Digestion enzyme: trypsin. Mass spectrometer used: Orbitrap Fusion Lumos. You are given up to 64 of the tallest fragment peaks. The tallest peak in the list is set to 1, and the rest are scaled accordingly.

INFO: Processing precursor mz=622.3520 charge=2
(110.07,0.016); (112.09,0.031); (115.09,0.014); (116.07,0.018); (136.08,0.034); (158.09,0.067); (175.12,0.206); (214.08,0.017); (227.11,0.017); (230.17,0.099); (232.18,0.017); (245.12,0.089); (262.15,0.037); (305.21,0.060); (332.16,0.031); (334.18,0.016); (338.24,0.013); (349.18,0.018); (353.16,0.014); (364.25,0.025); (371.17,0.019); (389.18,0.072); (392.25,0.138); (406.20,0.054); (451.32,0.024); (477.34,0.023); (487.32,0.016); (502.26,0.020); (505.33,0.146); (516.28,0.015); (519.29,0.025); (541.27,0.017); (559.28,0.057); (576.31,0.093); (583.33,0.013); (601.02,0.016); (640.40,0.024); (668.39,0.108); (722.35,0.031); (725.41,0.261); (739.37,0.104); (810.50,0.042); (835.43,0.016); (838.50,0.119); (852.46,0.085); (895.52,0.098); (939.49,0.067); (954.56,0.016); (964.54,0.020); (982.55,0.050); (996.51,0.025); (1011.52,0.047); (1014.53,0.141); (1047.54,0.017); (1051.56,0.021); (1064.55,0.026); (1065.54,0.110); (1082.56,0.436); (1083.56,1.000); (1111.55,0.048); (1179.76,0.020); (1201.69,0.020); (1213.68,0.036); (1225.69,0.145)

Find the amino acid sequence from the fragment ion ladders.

At charge 2+, a precursor m/z of 622.3520 gives a neutral mass of 1242.689 Da.

Starting from water plus a proton (19.018), the y series reads from the C-terminus:
y1 175.12: +156.10 = R
y2 262.15: +87.03 = S
y3 349.18: +87.03 = S
y4 406.20: +57.02 = G
y5 519.29: +113.09 = L/I
y6 576.31: +57.02 = G
y7 739.37: +163.06 = Y
y8 852.46: +113.09 = L/I
From the last y ion to the whole peptide (MH+): 391.24 = S with the terminal +304.21

We read the b series from the N-terminus, starting from a proton (1.007):
b1 392.25: +391.24 = S with the terminal +304.21
b2 505.33: +113.08 = L/I
b3 668.39: +163.06 = Y
b4 725.41: +57.02 = G
b5 838.50: +113.09 = L/I
b6 895.52: +57.02 = G
b7 982.55: +87.03 = S
(MH+ - H2O) less the final b ion: 243.14 = perhaps R + S (order unknown)

(+304.21)-SLYGLGSSR matches; calculated mass 1242.689 Da. The ladders do not distinguish L from I.

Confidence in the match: near certain
Interpreted peaks: 725.41: b4 | 175.12: y1 | 505.33: b2 | 392.25: b1 | 838.50: b5 | 668.39: b3 | 739.37: y7 | 895.52: b6 | 576.31: y6 | 245.12: y2-NH3 | 852.46: y8 | 389.18: y4-NH3 | 158.09: y1-NH3 | 305.21: tag ion | 559.28: y6-NH3 | 406.20: y4 | 982.55: b7 | 810.50: a5 | 262.15: y2 | 136.08: Y immonium | 332.16: y3-NH3 | 722.35: y7-NH3 | 112.09: R-NH3 immonium | 364.25: a1 | 519.29: y5 | 640.40: a3 | 477.34: a2 | 502.26: y5-NH3 | 964.54: b7-H2O | 349.18: y3 | 487.32: b2-H2O | 334.18: int(LYG) | 835.43: y8-NH3 | 954.56: a7